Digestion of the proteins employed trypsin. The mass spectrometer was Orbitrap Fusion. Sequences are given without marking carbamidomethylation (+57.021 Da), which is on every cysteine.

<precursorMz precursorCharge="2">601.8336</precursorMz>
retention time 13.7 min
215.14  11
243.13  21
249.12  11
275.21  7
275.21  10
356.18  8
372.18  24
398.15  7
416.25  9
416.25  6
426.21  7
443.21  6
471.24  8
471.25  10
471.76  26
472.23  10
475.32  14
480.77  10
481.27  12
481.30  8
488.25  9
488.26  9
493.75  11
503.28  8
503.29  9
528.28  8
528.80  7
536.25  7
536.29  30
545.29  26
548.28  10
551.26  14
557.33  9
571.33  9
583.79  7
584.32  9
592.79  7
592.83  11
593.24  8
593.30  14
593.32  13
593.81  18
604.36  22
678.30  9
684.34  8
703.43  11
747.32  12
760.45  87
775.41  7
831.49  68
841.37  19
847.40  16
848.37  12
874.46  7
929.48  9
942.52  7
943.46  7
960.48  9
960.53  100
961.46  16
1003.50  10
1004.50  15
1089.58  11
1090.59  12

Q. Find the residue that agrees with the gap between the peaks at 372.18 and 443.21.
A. The two peaks differ by 71.03; this matches alanine (A), residue mass 71.04.

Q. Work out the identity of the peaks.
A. y2+ +KK 275.21; y4+ +TV 475.32; y5+ +E 604.36; y6+ +V 703.43; y7+ +G 760.45; y8+ +A 831.49; y8++ 416.25; y9+ +E 960.53; y9++ 480.77; y10+ +E 1089.58; y10++ 545.29; b2+ +LE 243.13; b3+ +E 372.18; b4+ +A 443.21; y9-H2O+ 942.52; y9-H2O++ 471.76; y10-H2O++ 536.29; p-H2O++ 592.83; p-NH3++ 593.32; y10+ 13C 1090.59

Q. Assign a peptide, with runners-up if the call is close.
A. LEEAGVETVKK
Certainty: 99%
Other possibilities: none in contention